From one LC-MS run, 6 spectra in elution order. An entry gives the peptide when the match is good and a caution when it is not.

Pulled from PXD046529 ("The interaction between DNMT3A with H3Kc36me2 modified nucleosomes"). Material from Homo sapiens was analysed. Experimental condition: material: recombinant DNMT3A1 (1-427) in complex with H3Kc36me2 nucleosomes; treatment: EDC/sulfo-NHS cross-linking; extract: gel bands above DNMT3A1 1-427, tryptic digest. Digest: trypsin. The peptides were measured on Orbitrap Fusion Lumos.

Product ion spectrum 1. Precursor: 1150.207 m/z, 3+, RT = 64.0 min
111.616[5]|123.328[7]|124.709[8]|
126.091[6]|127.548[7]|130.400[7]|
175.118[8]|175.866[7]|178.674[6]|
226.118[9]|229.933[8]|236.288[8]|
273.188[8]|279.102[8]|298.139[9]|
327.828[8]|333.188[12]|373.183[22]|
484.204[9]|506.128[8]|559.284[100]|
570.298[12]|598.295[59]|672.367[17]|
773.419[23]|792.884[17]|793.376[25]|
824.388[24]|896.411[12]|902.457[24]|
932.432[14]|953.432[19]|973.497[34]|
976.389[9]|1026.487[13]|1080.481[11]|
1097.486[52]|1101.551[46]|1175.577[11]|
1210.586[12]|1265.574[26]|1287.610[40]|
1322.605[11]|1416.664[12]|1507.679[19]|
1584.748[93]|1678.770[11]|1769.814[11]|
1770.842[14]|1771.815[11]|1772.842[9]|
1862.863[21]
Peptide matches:
- RSEPQPEEGSPAGGQK(+42.01)GGAPAEGEGAAETLPEASR as its M+2 isotope 0.99
Mods: acetylation on K16
Matched intensity: 77%
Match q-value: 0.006
Organism: Homo sapiens
Precursor neutral mass: 3447.599 Da (M+2 peak)
Peak assignments:
111.616[5] unassigned|123.328[7] unassigned|124.709[8] unassigned|
126.091[6] imm(K(ac)-NH3)|127.548[7] unassigned|130.400[7] unassigned|
175.118[8] y1|175.866[7] unassigned|178.674[6] unassigned|
226.118[9] int. PQ|229.933[8] unassigned|236.288[8] unassigned|
273.188[8] unassigned|279.102[8] unassigned|298.139[9] int. PAE|
327.828[8] unassigned|333.188[12] y3|373.183[22] b3|
484.204[9] int. QPEE|506.128[8] unassigned|559.284[100] y5|
570.298[12] a5|598.295[59] b5|672.367[17] y6|
773.419[23] y7|792.884[17] y16^2|793.376[25] unassigned|
824.388[24] b7|896.411[12] b18^2|902.457[24] y8|
932.432[14] unassigned|953.432[19] b8|973.497[34] y9|
976.389[9] unassigned|1026.487[13] unassigned|1080.481[11] unassigned|
1097.486[52] b10|1101.551[46] y11|1175.577[11] y25^2|
1210.586[12] unassigned|1265.574[26] b12|1287.610[40] y13|
1322.605[11] b13|1416.664[12] y14|1507.679[19] b15|
1584.748[93] y16|1678.770[11] unassigned|1769.814[11] y19|
1770.842[14] unassigned|1771.815[11] unassigned|1772.842[9] unassigned|
1862.863[21] b19

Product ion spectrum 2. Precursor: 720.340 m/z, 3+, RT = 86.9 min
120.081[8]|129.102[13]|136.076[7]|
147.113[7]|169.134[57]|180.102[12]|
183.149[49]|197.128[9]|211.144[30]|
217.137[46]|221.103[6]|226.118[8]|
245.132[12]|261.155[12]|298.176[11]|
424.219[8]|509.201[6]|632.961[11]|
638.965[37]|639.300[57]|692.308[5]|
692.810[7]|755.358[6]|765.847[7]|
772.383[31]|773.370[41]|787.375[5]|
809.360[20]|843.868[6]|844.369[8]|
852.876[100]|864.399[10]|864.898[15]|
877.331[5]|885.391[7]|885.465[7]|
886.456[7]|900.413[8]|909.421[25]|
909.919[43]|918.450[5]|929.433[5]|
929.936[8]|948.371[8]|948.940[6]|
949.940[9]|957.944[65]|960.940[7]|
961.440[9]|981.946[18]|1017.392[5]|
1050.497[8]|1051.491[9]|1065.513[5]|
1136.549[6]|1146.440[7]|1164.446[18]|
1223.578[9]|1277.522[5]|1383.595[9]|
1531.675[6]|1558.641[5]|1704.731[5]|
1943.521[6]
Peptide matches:
- LMPLSSFC(+57.02)SAFH(+57.02)QATYNK 0.70
- another sequence or form 0.30
Precursor neutral mass: 2157.998 Da
Peak assignments:
120.081[8] imm(F)|129.102[13] y1-H2O|136.076[7] imm(Y)|
147.113[7] y1|169.134[57] unassigned|180.102[12] unassigned|
183.149[49] unassigned|197.128[9] unassigned|211.144[30] unassigned|
217.137[46] a2|221.103[6] unassigned|226.118[8] unassigned|
245.132[12] b2|261.155[12] y2|298.176[11] int. PLS|
424.219[8] y3|509.201[6] unassigned|632.961[11] unassigned|
638.965[37] y16^3|639.300[57] y16^3 iso1|692.308[5] y11^2|
692.810[7] y11^2 iso1|755.358[6] unassigned|765.847[7] y12^2|
772.383[31] unassigned|773.370[41] unassigned|787.375[5] unassigned|
809.360[20] y13^2|843.868[6] y14-H2O^2|844.369[8] y14-NH3^2|
852.876[100] y14^2|864.399[10] unassigned|864.898[15] unassigned|
877.331[5] unassigned|885.391[7] unassigned|885.465[7] unassigned|
886.456[7] unassigned|900.413[8] y15-H2O^2|909.421[25] y15^2|
909.919[43] y15^2 iso1|918.450[5] y7|929.433[5] unassigned|
929.936[8] unassigned|948.371[8] unassigned|948.940[6] y16-H2O^2|
949.940[9] b16^2|957.944[65] y16^2|960.940[7] unassigned|
961.440[9] unassigned|981.946[18] unassigned|1017.392[5] unassigned|
1050.497[8] unassigned|1051.491[9] unassigned|1065.513[5] y8|
1136.549[6] y9|1146.440[7] unassigned|1164.446[18] unassigned|
1223.578[9] y10|1277.522[5] unassigned|1383.595[9] unassigned|
1531.675[6] unassigned|1558.641[5] unassigned|1704.731[5] y14|
1943.521[6] unassigned

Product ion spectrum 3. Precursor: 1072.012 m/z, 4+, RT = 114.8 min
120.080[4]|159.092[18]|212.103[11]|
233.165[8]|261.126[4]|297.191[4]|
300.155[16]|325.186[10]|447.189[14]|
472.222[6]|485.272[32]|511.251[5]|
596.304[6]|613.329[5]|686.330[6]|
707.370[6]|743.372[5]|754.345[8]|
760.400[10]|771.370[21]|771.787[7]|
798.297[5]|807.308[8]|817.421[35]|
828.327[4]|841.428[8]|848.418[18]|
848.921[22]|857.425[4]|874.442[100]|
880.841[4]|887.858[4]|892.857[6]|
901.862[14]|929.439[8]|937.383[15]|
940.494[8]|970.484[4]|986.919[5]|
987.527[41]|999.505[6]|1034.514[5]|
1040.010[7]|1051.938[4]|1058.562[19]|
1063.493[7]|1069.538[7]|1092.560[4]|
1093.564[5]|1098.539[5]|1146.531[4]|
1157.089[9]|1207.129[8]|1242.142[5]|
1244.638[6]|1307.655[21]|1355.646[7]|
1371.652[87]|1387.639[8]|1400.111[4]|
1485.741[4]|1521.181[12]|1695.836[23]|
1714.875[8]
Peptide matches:
- LFPVC(+57.02)HDSDESDTAK(+100.02)AVEVQNKPMIEWALGGFQPSGPK 0.30
- another sequence or form 0.70
Precursor neutral mass: 4284.019 Da
Peak assignments:
120.080[4] imm(F)|159.092[18] imm(W)|212.103[11] unassigned|
233.165[8] a2|261.126[4] unassigned|297.191[4] unassigned|
300.155[16] int. AK(+100.02)|325.186[10] unassigned|447.189[14] unassigned|
472.222[6] unassigned|485.272[32] y5|511.251[5] unassigned|
596.304[6] y6-NH3|613.329[5] y6|686.330[6] unassigned|
707.370[6] unassigned|743.372[5] y7-NH3|754.345[8] unassigned|
760.400[10] y7|771.370[21] unassigned|771.787[7] unassigned|
798.297[5] unassigned|807.308[8] unassigned|817.421[35] y8|
828.327[4] unassigned|841.428[8] unassigned|848.418[18] unassigned|
848.921[22] y16-H2O^2|857.425[4] y9-NH3|874.442[100] y9|
880.841[4] unassigned|887.858[4] unassigned|892.857[6] unassigned|
901.862[14] unassigned|929.439[8] unassigned|937.383[15] unassigned|
940.494[8] unassigned|970.484[4] unassigned|986.919[5] unassigned|
987.527[41] y10|999.505[6] unassigned|1034.514[5] y19-NH3^2|
1040.010[7] unassigned|1051.938[4] unassigned|1058.562[19] y11|
1063.493[7] unassigned|1069.538[7] unassigned|1092.560[4] y20^2|
1093.564[5] unassigned|1098.539[5] unassigned|1146.531[4] unassigned|
1157.089[9] y21^2|1207.129[8] unassigned|1242.142[5] y23^2|
1244.638[6] y12|1307.655[21] unassigned|1355.646[7] unassigned|
1371.652[87] unassigned|1387.639[8] unassigned|1400.111[4] unassigned|
1485.741[4] unassigned|1521.181[12] b26^2|1695.836[23] unassigned|
1714.875[8] y16

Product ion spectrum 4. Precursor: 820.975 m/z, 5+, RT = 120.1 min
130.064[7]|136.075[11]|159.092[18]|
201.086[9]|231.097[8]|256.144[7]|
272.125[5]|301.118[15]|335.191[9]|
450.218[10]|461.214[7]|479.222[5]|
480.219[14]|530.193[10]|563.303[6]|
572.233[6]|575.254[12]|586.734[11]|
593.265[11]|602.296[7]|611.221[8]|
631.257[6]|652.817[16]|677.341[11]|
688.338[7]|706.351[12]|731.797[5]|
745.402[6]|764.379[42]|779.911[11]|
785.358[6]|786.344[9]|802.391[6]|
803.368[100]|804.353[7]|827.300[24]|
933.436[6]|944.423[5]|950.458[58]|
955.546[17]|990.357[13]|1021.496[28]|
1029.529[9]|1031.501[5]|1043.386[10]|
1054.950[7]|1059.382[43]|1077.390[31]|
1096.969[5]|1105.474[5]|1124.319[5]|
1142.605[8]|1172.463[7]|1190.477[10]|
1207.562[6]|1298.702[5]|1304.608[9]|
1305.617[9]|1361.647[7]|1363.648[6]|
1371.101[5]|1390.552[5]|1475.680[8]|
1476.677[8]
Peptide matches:
- (+42.01)-HMNADTDYSIAEAAFNKGETAMTINGPWAWSNIDTSK as its M+1 isotope 0.99
Mods: acetylation on the N-terminus
Matched intensity: 57%
Organism: Escherichia coli
Precursor neutral mass: 4099.839 Da (M+1 peak)
Peak assignments:
130.064[7] unassigned|136.075[11] imm(Y)|159.092[18] y3-H2O^2|
201.086[9] int. AE|231.097[8] int. ET|256.144[7] unassigned|
272.125[5] int. AEA|301.118[15] unassigned|335.191[9] y3|
450.218[10] y4|461.214[7] unassigned|479.222[5] unassigned|
480.219[14] unassigned|530.193[10] b9-H2O^2|563.303[6] y5|
572.233[6] unassigned|575.254[12] unassigned|586.734[11] b10-H2O^2|
593.265[11] unassigned|602.296[7] unassigned|611.221[8] b5|
631.257[6] b11^2|652.817[16] y11^2|677.341[11] y6|
688.338[7] unassigned|706.351[12] unassigned|731.797[5] unassigned|
745.402[6] unassigned|764.379[42] y7|779.911[11] unassigned|
785.358[6] unassigned|786.344[9] unassigned|802.391[6] unassigned|
803.368[100] unassigned|804.353[7] b22^3|827.300[24] b7|
933.436[6] y8-NH3|944.423[5] unassigned|950.458[58] y8|
955.546[17] unassigned|990.357[13] b8|1021.496[28] y9|
1029.529[9] unassigned|1031.501[5] unassigned|1043.386[10] unassigned|
1054.950[7] unassigned|1059.382[43] b9-H2O|1077.390[31] b9|
1096.969[5] unassigned|1105.474[5] unassigned|1124.319[5] unassigned|
1142.605[8] unassigned|1172.463[7] b10-H2O|1190.477[10] b10|
1207.562[6] y10|1298.702[5] unassigned|1304.608[9] y11|
1305.617[9] y11 iso1|1361.647[7] y12|1363.648[6] unassigned|
1371.101[5] unassigned|1390.552[5] b12|1475.680[8] y13|
1476.677[8] y13 iso1

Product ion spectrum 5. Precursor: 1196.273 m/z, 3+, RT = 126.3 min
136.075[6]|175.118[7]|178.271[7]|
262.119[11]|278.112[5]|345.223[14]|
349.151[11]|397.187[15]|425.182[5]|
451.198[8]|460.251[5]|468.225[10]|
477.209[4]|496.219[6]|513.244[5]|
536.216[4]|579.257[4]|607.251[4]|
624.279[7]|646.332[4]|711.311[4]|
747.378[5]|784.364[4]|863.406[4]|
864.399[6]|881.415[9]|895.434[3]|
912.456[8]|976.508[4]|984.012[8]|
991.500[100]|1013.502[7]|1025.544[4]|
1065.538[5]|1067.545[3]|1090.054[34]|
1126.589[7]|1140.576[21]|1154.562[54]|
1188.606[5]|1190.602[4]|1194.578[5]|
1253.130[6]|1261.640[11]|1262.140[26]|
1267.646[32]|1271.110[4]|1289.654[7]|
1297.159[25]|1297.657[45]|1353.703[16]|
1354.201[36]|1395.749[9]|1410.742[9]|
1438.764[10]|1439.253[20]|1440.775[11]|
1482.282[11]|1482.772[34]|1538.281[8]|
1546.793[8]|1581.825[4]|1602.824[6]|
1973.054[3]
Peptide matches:
- FGGYAQSGLLAEITPDKAFQD(-18.01)KLYPFTWDAVR 0.80
- another sequence or form 0.20
Precursor neutral mass: 3585.797 Da
Peak assignments:
136.075[6] imm(Y)|175.118[7] y1|178.271[7] unassigned|
262.119[11] b3|278.112[5] int. GGY|345.223[14] y3|
349.151[11] int. GGYA|397.187[15] a4|425.182[5] b4|
451.198[8] unassigned|460.251[5] y4|468.225[10] a5|
477.209[4] unassigned|496.219[6] b5|513.244[5] unassigned|
536.216[4] unassigned|579.257[4] unassigned|607.251[4] b6-NH3|
624.279[7] b6|646.332[4] y5|711.311[4] b7|
747.378[5] y6|784.364[4] unassigned|863.406[4] b9-H2O|
864.399[6] unassigned|881.415[9] b9|895.434[3] unassigned|
912.456[8] unassigned|976.508[4] unassigned|984.012[8] unassigned|
991.500[100] y8|1013.502[7] unassigned|1025.544[4] unassigned|
1065.538[5] b11|1067.545[3] unassigned|1090.054[34] y18^2|
1126.589[7] unassigned|1140.576[21] y19^2|1154.562[54] y9|
1188.606[5] y20-NH3^2|1190.602[4] prec-NH3^3|1194.578[5] b12|
1253.130[6] y21-NH3^2|1261.640[11] y21^2|1262.140[26] y21^2 iso1|
1267.646[32] y10|1271.110[4] unassigned|1289.654[7] b13-H2O|
1297.159[25] y22^2|1297.657[45] y22^2 iso1|1353.703[16] y23^2|
1354.201[36] y23^2 iso1|1395.749[9] y11|1410.742[9] unassigned|
1438.764[10] y25^2|1439.253[20] unassigned|1440.775[11] unassigned|
1482.282[11] y26^2|1482.772[34] y26^2 iso1|1538.281[8] unassigned|
1546.793[8] unassigned|1581.825[4] y28^2|1602.824[6] unassigned|
1973.054[3] unassigned

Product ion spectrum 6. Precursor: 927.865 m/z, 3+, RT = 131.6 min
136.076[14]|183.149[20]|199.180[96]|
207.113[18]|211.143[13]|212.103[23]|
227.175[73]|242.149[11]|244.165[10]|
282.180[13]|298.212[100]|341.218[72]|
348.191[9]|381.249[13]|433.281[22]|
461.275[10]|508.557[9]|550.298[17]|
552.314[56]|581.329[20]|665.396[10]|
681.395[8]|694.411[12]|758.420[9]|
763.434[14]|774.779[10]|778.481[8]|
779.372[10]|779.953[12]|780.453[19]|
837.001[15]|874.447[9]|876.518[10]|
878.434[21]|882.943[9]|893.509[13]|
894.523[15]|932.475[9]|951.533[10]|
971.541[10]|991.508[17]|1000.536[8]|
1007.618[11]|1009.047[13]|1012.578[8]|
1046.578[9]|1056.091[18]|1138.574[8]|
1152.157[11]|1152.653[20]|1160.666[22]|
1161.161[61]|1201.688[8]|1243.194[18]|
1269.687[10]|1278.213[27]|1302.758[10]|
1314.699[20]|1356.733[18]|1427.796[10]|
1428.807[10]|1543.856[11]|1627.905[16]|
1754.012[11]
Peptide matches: no reliable match
Precursor neutral mass: 2780.573 Da